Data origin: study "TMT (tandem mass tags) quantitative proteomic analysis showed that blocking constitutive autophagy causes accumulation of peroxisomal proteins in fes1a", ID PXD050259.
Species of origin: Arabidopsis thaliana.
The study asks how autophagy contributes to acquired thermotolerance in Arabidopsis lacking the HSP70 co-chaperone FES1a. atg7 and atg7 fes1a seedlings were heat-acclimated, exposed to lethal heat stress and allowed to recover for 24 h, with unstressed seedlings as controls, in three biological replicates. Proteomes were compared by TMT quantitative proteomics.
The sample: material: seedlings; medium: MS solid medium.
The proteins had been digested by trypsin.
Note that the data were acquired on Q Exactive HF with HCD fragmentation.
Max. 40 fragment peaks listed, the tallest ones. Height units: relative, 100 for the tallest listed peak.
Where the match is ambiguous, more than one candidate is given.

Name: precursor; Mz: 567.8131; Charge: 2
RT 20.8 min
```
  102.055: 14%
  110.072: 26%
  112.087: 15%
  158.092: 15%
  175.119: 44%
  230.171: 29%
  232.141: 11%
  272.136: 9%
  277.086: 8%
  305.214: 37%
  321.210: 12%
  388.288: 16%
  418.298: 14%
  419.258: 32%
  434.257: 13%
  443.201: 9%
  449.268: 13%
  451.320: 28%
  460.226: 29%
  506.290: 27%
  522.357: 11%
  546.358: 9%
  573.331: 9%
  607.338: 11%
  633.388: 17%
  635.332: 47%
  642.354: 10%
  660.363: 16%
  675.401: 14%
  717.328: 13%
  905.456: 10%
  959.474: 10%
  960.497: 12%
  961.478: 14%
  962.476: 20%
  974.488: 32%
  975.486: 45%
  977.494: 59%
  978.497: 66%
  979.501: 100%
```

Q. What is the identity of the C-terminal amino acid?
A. R, arginine.

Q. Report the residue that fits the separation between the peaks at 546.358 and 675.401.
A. It works out to 129.043, which fits glutamate (E) (residue mass 129.043).

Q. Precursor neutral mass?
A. The value is 1133.612 Da, the product of (m/z − 1.00728) and 2.

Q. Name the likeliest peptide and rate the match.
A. (+304.21)-LAGENGNR, 98%

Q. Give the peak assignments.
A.
102.055 imm(E)
112.087 imm(R-17)
158.092 y1-17
175.119 y1
272.136 y2-17
305.214 intact tag
418.298 b1
443.201 y4-17
460.226 y4
546.358 b3
675.401 b4
717.328 y7

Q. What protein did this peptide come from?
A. UDP-glucose 4-epimerase 2 (UGE2, Q9T0A7), residues 49 to 56; the same sequence is also encoded elsewhere (other genes: 1).

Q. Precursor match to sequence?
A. We calculate m/z 567.8130, so the error is +0.2 ppm.